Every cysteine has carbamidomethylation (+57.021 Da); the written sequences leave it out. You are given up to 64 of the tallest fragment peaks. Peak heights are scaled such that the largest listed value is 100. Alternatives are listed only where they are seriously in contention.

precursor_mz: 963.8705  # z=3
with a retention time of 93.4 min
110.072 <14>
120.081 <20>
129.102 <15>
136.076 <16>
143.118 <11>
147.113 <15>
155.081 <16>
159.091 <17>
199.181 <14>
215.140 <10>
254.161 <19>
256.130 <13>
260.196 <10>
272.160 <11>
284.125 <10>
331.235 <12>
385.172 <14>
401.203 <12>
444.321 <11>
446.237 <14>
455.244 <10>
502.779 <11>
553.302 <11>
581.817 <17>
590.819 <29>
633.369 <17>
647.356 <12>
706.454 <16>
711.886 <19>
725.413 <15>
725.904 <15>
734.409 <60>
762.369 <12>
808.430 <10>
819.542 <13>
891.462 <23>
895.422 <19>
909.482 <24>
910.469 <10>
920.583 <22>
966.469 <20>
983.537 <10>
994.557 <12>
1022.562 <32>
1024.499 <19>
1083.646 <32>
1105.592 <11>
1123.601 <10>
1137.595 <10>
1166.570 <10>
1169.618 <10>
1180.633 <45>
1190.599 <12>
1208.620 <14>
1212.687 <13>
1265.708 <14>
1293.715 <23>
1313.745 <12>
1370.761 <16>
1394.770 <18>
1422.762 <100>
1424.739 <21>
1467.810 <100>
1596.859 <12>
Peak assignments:
147.113: y1
260.196: y2
331.235: y3
444.321: y4
706.454: y6
819.542: y7
920.583: y8
1083.646: y9
1212.687: y10
1313.745: y11
1370.761: y12
1467.810: y13
734.409: y13²⁺
1596.859: y14
254.161: b2
808.430: b8
909.482: b9
455.244: b9²⁺
1022.562: b10
1123.601: b11
1180.633: b12
590.819: b12²⁺
1293.715: b13
647.356: b13²⁺
1422.762: b14
711.886: b14²⁺
129.102: y1-H2O
725.413: y13-H2O²⁺
725.904: y13-NH3²⁺
891.462: b9-H2O
446.237: b9-H2O²⁺
502.779: b10-H2O²⁺
1105.592: b11-H2O
553.302: b11-H2O²⁺
581.817: b12-H2O²⁺
1394.770: a14
155.081: internal-PG
215.140: internal-TI
256.130: internal-PGT
272.160: internal-ITG
284.125: internal-EPG
385.172: internal-EPGT
401.203: internal-VTEA
136.076: imm Y
Best hit: PRPGVTEATITGLEPGTEYTIYVIALK
How sure: 90%
Mods: none; Chemical formula: C132H213N31O41; Precursor error: +12.5 ppm; Intensity explained: 76%; Cleavages seen: 19 of 26; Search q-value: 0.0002; Taxon: Homo sapiens; Precursor neutral mass: 2888.590 Da; Order not fixed by the main ion series: P1-R2, P3-A8, Y22-V23

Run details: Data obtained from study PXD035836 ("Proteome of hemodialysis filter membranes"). Species: Homo sapiens. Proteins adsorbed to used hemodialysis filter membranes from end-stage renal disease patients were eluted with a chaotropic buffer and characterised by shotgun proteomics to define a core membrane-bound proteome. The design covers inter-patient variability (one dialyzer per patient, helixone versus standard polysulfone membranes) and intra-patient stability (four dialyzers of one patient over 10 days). Recorded for this sample: material: hemodialysis membrane eluate; clinical group: end stage renal disease; treatment: hemodialysis; extract: chaotropic buffer elution; time: day 5; method: Orbitrap Exploris 480 with FAIMS. Digestion enzyme: trypsin. Spectra were acquired by HCD fragmentation.